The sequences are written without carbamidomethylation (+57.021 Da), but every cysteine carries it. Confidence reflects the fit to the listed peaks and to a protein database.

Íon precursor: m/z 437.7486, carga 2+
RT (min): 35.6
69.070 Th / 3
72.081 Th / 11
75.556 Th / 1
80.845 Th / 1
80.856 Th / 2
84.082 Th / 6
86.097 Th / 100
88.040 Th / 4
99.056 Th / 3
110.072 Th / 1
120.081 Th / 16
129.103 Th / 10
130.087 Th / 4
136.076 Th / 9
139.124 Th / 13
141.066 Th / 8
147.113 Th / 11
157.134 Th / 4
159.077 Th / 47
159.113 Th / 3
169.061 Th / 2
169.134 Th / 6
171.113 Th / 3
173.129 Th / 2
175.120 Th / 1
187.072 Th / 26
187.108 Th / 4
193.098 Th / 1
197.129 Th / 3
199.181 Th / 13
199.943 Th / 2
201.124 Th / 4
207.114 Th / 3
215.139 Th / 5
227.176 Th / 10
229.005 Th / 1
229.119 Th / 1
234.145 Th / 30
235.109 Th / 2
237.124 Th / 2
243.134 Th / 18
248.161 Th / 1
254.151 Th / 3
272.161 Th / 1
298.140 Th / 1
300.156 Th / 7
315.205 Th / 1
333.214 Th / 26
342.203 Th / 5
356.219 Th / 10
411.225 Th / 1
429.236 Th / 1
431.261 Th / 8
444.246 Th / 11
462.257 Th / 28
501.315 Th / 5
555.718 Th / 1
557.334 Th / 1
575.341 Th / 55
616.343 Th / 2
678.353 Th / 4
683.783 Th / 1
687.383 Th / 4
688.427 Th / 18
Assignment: DAIIEVSK
How sure: 99%
Mods: none | Theoretical neutral mass: 873.4807 Da | Mass error: +2.2 ppm | Measured neutral mass: 873.483 Da
Ions assigned: imm. V = 72.081, imm. K-NH3 = 84.082, imm. L/I = 86.097, a1 = 88.040, y1-H2O = 129.103, y1-NH3 = 130.087, y1 = 147.113, a2 = 159.077, internal-VS-CO = 159.113, b2-H2O = 169.061, b2 = 187.072, internal-VS = 187.108, internal-II-CO = 199.181, internal-EV-CO = 201.124, internal-IE-CO = 215.139, internal-II = 227.176, internal-EV = 229.119, y2 = 234.145, internal-IE = 243.134, a3 = 272.161, b3 = 300.156, y3-H2O = 315.205, y3 = 333.214, internal-IEV = 342.203, internal-IIE = 356.219, precursor-NH3²⁺ = 429.236, y4-H2O = 444.246, y4 = 462.257, y5-H2O = 557.334, y5 = 575.341, y6 = 688.427

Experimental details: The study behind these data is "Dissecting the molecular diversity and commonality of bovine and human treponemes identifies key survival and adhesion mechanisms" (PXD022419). The sample: organism: Treponema phagedenis; material: cell pellet. Protein digestion was performed with trypsin. The experiment used Q Exactive as its mass spectrometer.